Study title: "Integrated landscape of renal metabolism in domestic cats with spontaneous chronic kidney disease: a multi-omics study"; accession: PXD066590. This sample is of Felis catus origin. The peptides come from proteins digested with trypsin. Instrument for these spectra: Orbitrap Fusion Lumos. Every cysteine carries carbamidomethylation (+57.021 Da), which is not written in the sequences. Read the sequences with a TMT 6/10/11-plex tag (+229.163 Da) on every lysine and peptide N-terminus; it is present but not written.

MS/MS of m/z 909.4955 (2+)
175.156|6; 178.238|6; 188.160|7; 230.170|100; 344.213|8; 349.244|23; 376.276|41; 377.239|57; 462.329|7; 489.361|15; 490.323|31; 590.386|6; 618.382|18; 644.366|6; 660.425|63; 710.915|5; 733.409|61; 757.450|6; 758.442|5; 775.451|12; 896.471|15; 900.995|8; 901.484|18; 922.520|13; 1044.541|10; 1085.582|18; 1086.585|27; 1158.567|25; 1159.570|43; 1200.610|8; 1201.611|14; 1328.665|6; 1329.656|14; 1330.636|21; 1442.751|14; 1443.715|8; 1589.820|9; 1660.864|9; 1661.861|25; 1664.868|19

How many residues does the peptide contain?
11 residues.

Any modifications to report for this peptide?
No reportable modification.

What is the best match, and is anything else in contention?
FLQDYFDGNLK (prob. 99%)

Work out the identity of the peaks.
y_1 376.28; y_2 489.36; y_4 660.43; y_5 775.45; y_6 922.52; y_7 1085.58; y_8 1200.61; y_9 1328.67; b_1 377.24; b_2 490.32; b_3 618.38; b_4 733.41; b_5 896.47; b_7 1158.57; a_1 349.24; a_2 462.33; a_3 590.39; cleaved tag 230.17

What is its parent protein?
Protein disulfide-isomerase (PDIA3, A0ABI8ACP4), residues 352 to 362.

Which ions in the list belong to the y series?
y1, y2, y4, y5, y6, y7, y8 and y9.

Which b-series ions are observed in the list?
b1, b2, b3, b4, b5 and b7.